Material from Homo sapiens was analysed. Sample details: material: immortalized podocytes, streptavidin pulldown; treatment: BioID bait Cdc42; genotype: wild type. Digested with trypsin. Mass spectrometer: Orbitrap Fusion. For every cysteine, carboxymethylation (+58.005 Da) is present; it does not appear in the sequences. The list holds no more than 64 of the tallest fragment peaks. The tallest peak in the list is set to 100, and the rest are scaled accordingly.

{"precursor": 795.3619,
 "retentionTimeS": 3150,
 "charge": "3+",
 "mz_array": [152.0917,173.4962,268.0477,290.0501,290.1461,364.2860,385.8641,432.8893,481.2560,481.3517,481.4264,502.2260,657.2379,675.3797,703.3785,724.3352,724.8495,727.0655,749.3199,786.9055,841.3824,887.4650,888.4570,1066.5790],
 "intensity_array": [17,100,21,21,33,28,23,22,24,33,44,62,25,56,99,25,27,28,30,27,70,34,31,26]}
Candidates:
1. RGSTTSIPSPQSDGGDPNQPDDR [low, 60%]
Neutral mass: 2383.064 Da
Annotation:
290.1461 y2
502.2260 y4
675.3797 a7
703.3785 b7
749.3199 y14(2+)
841.3824 y7
887.4650 b9